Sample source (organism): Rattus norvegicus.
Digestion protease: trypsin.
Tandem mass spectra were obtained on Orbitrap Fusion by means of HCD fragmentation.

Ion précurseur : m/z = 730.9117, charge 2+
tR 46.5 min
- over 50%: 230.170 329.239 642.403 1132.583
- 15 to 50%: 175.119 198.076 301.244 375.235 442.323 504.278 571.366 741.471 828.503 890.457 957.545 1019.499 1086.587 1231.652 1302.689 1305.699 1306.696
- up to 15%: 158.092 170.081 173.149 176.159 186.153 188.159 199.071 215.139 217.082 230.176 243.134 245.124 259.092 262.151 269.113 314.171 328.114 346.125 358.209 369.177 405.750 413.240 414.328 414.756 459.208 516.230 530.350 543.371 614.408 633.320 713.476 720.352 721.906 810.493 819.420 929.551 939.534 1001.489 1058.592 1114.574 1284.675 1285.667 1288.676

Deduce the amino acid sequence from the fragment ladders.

Precursor (2+) at m/z 730.9117: neutral mass 1459.809 Da.

The y ions, taken from the C-terminus, build up from water plus a proton (19.018):
y1 175.119: +156.101 = R
y2 262.151: +87.032 = S
y3 375.235: +113.084 = L/I
y4 504.278: +129.043 = E
y5 633.320: +129.042 = E
y6 720.352: +87.032 = S
y7 819.420: +99.068 = V
y8 890.457: +71.037 = A
y9 1019.499: +129.042 = E
y10 1132.583: +113.084 = L/I
Remaining mass between the last y ion and MH+: 328.23 = V with the terminal +229.16

b series from the N-terminal end, starting value H+ (1.007):
b1 329.239: +328.232 = V with the terminal +229.16
b2 442.323: +113.084 = L/I
b3 571.366: +129.043 = E
b4 642.403: +71.037 = A
b5 741.471: +99.068 = V
b6 828.503: +87.032 = S
b7 957.545: +129.042 = E
b8 1086.587: +129.042 = E
What is left from the last b ion to MH+ less water: 356.22 = a gap of unknown composition

matched_peptide = (+229.16)-VIEAVSEELSR; calculated_mass = 1459.809 Da. The ladders do not distinguish L from I.

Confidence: 0.99
Annotated peaks: 158.092 y1-NH3+, 175.119 y1+, 199.071 int SE-H2O, 215.139 int IE-CO, 217.082 int SE, 230.170 cleaved tag, 243.134 int IE, 245.124 y2-NH3+, 259.092 int EE, 262.151 y2+, 301.244 a1+, 314.171 int IEA, 328.114 int SEE-H2O, 329.239 b1+, 346.125 int SEE, 358.209 y3-NH3+, 375.235 y3+, 413.240 int IEAV, 414.328 a2+, 442.323 b2+, 459.208 int SEEL, 504.278 y4+, 543.371 a3+, 571.366 b3+, 614.408 a4+, 633.320 y5+, 642.403 b4+, 713.476 a5+, 720.352 y6+, 721.906 prec-H2O++, 741.471 b5+, 810.493 b6-H2O+, 819.420 y7+, 828.503 b6+, 890.457 y8+, 929.551 a7+, 939.534 b7-H2O+, 957.545 b7+, 1001.489 y9-H2O+, 1019.499 y9+, 1058.592 a8+, 1086.587 b8+, 1114.574 y10-H2O+, 1132.583 y10+